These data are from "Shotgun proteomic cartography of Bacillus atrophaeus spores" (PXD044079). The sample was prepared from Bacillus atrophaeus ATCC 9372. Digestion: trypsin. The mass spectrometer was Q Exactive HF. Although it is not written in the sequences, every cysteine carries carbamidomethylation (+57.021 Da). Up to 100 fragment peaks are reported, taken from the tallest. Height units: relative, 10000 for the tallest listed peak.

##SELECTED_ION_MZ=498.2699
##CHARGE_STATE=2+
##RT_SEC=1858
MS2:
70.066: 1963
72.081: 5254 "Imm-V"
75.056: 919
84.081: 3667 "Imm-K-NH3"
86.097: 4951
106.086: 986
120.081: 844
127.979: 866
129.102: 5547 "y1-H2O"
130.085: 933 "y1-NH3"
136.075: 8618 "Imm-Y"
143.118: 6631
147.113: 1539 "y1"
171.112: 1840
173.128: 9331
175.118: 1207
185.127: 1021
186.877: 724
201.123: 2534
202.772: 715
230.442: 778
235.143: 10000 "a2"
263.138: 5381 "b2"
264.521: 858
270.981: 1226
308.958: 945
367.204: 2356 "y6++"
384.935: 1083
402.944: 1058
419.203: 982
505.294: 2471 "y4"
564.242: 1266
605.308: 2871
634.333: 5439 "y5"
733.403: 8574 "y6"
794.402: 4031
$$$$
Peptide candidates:
- YVVEAMRK - confident
Modified residues: none; Elemental formula: C44H74N12O12S; Error: -1.7 ppm; Explained intensity: 55%